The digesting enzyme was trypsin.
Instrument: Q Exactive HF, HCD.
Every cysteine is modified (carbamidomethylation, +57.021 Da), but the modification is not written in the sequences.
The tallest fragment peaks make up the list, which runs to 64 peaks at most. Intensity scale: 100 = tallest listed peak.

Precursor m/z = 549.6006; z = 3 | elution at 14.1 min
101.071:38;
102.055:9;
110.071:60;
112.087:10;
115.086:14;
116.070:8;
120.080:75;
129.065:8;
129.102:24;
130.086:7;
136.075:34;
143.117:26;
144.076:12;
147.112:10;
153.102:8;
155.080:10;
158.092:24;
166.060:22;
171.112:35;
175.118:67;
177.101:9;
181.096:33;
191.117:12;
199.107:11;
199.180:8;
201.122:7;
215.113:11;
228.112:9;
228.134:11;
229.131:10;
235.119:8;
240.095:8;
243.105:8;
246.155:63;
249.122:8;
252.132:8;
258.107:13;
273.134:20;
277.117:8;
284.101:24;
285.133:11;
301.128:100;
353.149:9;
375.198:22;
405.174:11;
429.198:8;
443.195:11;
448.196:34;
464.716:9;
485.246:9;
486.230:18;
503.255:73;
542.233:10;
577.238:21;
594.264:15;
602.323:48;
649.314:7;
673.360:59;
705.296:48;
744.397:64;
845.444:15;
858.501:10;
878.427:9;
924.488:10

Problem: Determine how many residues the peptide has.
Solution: Residue count: 14.

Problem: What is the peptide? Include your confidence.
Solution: YHFEQPTAAVQEAR
Certainty: 0.99

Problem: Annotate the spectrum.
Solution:
y1 +R: 175.118
y2 +A: 246.155
y3 +E: 375.198
y4 +Q: 503.255
y4++: 252.132
y5 +V: 602.323
y6 +A: 673.360
y7 +A: 744.397
y8 +T: 845.444
b2 +YH: 301.128
b3 +F: 448.196
b4 +E: 577.238
b5 +Q: 705.296
b5++: 353.149
y1-NH3: 158.092
y2-NH3: 229.131
y4-H2O: 485.246
y4-NH3: 486.230
y9-H2O: 924.488
b7-H2O++: 443.195
a2: 273.134
internal-AV-CO: 143.117
internal-AV: 171.112
internal-PT-H2O: 181.096
internal-PT: 199.107
internal-VQ: 228.134
internal-EQ-H2O: 240.095
internal-FE-CO: 249.122
internal-EQ: 258.107
internal-FE: 277.117
internal-HF: 285.133
internal-FEQ: 405.174
internal-HFEQ: 542.233
imm Q: 101.071
imm E: 102.055
imm H: 110.071
imm R-NH3: 112.087
imm F: 120.080
imm Y: 136.075

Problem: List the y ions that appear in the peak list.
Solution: y1, y2, y3, y4, y5, y6, y7 and y8.